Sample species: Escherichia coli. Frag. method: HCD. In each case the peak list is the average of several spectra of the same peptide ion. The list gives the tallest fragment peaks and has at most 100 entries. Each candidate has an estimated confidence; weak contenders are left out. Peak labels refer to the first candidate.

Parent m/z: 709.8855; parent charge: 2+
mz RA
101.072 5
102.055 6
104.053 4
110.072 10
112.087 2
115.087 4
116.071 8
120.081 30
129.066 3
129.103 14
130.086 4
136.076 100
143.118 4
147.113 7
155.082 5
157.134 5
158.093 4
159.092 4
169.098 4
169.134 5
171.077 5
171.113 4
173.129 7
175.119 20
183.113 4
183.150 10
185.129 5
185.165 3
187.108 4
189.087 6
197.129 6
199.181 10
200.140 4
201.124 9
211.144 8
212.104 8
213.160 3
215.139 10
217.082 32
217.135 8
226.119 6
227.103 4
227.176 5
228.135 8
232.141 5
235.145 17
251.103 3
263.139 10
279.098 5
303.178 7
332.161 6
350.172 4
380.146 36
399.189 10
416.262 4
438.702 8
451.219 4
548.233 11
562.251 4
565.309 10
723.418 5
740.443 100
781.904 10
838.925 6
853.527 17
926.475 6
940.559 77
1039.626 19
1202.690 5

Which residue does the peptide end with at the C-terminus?
R, arginine.

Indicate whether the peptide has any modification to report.
No reportable modification.

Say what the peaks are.
imm Y (136.076), y7 (740.443), y9 (940.559), b3 (380.146), b2 (217.082), y1 (175.119), y10 (1039.626), int YV-CO (235.145), y8 (853.527), b5-H2O (548.233), int YV (263.139), int LL-CO (199.181), int LP-CO (183.150), int SL (201.124), int NL (228.135), int PN (212.104), int LP (211.144), y3 (303.178), int SL-CO (173.129), a2 (189.087), int YVS-H2O (332.161), y7-NH3 (723.418), y11 (1202.690), int DY (279.098), int LA-CO (157.134), int LL (227.176), int AG-CO (101.072), y2 (232.141), int LA (185.129), y4 (416.262), int YVS (350.172), int VS-H2O (169.098), int VS (187.108), int NL-CO (200.140), y1-NH3 (158.093), int SL-H2O (183.113), int DY-CO (251.103), int AG (129.066), imm R-NH3 (112.087)

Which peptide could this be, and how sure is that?
TDYVSLPNLLAGR - near certain, 99%

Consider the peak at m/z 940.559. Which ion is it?
The peak at m/z 940.559 belongs to y9, i.e. the last 9 residues (SLPNLLAGR), charge 1+.

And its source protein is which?
Lipid-A-disaccharide synthase (lpxB, P10441), residues 309 to 321.

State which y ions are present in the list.
y1, y2, y3, y4, y7, y8, y9, y10 and y11.